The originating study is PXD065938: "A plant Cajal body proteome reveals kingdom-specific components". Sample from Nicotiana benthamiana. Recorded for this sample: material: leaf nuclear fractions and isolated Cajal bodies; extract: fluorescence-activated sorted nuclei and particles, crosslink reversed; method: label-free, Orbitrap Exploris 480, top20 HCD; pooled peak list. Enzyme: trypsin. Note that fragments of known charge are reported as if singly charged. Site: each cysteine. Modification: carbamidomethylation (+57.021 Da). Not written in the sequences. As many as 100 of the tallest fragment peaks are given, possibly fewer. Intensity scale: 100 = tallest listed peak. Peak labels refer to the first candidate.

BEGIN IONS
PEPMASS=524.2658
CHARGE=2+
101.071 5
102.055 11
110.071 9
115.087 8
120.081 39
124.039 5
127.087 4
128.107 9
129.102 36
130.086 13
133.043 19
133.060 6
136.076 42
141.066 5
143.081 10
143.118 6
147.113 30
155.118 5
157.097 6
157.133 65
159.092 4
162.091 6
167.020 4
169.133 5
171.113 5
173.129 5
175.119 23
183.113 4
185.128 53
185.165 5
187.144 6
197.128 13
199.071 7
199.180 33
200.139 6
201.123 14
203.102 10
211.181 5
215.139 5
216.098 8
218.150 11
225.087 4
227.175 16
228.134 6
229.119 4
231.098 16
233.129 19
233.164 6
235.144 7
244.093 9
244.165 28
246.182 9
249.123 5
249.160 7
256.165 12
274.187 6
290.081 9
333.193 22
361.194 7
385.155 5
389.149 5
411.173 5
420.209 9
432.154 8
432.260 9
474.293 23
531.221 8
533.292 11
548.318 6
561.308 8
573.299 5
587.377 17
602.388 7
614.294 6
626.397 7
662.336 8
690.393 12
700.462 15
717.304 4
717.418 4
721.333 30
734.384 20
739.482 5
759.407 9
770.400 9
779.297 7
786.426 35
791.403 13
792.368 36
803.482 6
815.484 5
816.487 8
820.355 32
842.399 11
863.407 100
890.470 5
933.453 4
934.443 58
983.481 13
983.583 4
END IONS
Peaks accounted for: 147.113 -> y1 | 333.193 -> y2 | 432.260 -> y3 | 561.308 -> y4 | 721.333 -> y5 | 792.368 -> y6 | 863.407 -> y7 | 934.443 -> y8 | 185.128 -> b2 | 256.165 -> b3 | 129.102 -> y1-H2O | 130.086 -> y1-NH3 | 157.133 -> a2 | 389.149 -> internal-CEV | 432.154 -> internal-AACE | 102.055 -> immonium E | 133.043 -> immonium C(cam) | 159.092 -> immonium W
Proposed peptide: LAAACEVWK [very strong]
Modifications: only the fixed ones
Chemical formula: C47H74N12O13S
Bonds covered: 8 of 8
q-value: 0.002
Residues whose order the peaks leave open: none